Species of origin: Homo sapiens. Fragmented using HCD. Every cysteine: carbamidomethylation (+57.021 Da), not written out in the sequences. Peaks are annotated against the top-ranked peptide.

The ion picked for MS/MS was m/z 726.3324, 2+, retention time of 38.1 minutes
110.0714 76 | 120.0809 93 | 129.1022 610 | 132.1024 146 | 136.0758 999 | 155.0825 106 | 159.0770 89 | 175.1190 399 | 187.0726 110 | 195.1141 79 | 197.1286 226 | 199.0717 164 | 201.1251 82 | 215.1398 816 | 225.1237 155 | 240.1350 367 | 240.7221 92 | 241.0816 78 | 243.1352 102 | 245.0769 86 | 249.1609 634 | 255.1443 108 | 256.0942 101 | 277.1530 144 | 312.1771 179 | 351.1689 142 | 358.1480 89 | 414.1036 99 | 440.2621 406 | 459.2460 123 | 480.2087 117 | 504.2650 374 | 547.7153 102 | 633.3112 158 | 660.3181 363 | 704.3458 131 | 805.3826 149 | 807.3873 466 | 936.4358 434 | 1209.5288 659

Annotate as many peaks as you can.
* 175.1190 = y1
* 312.1771 = y2
* 459.2460 = y3
* 660.3181 = y5
* 807.3873 = y6
* 936.4358 = y7
* 1209.5288 = y10
* 243.1352 = b2
* 225.1237 = b2-H2O
* 215.1398 = a2
* 110.0714 = immonium H
* 120.0809 = immonium F

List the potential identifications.
EIGSEEFSNFHR
Chance of being right: 99%

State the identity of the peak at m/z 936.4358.
m/z 936.4358, ion y7, the last 7 residues (EFSNFHR), charge 1+.

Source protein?
UDP-glucose:glycoprotein glucosyltransferase 1 (UGGT1, Q9NYU2), residues 201 to 212.

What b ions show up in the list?
b2.